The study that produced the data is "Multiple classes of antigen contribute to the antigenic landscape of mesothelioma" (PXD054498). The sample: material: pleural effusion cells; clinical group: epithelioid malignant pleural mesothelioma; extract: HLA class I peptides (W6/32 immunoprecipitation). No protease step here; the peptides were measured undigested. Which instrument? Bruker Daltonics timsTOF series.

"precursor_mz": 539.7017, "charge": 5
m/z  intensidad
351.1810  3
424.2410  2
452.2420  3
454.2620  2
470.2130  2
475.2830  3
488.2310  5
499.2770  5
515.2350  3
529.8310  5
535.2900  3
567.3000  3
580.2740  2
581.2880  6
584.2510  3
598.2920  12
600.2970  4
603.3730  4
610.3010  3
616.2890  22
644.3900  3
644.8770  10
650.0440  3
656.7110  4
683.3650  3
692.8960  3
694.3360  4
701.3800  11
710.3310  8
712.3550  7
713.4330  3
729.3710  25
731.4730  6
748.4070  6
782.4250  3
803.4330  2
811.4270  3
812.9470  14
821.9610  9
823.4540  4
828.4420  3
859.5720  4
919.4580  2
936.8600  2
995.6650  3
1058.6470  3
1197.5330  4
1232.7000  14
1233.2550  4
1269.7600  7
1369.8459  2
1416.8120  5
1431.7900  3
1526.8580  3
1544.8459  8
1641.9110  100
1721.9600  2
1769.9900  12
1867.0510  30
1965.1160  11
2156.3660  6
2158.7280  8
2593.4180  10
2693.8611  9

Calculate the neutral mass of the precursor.
M = (m/z − 1.00728) × 5 = 2693.472 Da.

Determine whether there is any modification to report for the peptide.
None to report.

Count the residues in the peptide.
23 residues.

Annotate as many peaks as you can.
452.24 internal PKPE, 470.21 b4-H2O, 475.28 y4, 488.23 b4, 499.28 internal KEQI, 515.24 internal EKEQ, 529.83 y9 2+, 567.30 b10-NH3 2+, 581.29 internal PKPEE, 584.25 internal PEEEV, 603.37 y5, 616.29 b5, 701.38 a6, 710.33 internal PKPEEE, 712.36 b6-NH3, 729.37 b6, 731.47 y6, 811.43 b7-NH3, 812.95 y14-NH3 2+, 828.44 b7, 859.57 y7, 1058.65 y9, 1232.70 y21 2+, 1269.76 y11-NH3, 1526.86 y13-H2O, 1544.85 y13, 1641.91 y14, 1769.99 y15, 1867.05 y16, 2593.42 y22

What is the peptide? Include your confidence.
1) TEKEQIVPKPEEEVAQKKKISQK (prob. 0.99)